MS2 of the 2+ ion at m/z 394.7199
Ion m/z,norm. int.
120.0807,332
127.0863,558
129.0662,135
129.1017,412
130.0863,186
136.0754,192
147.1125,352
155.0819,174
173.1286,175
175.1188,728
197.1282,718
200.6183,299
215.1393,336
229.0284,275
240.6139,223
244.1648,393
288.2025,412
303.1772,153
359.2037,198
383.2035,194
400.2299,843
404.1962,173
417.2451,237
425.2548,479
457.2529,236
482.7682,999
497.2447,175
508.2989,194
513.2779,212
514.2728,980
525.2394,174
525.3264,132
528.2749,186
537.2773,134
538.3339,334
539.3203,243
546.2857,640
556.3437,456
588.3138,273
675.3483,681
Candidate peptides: {"LSALC[Carbamidomethyl]PK": 0.95}
Mods: carbamidomethylation on C5 | Molecular formula: C34H61N9O10S | Calculated monoisotopic mass: 787.4262 Da | Error: -1.2 ppm | Bonds covered: 5 of 6 | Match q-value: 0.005 | Source protein: MORC family CW-type zinc finger protein 3 (MORC3, Q14149) | Position in protein: 11-17 | Protein's organism: Homo sapiens | Neutral mass: 787.425 Da
Annotated peaks:
* 675.3483 = y6+
* 129.1017 = y1-H2O+
* 244.1648 = y2+
* 147.1125 = y1+
* 588.3138 = y5+
* 130.0863 = y1-NH3+
* 173.1286 = a2+
* 404.1962 = y3+
Probably co-isolated: KLVNTINPGAR (3+, m/z 394.90): y1+ 175.1188, y3+ 303.1772, y4+ 400.2299, y5+ 514.2728, b5+ 556.3437

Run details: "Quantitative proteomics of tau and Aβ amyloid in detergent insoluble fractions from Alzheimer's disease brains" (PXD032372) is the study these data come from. This sample is of Homo sapiens origin. Sample conditions: material: frontal cortex; clinical group: Alzheimer's disease. The peptides result from digestion with trypsin. Which instrument and fragmentation? Orbitrap Eclipse and HCD.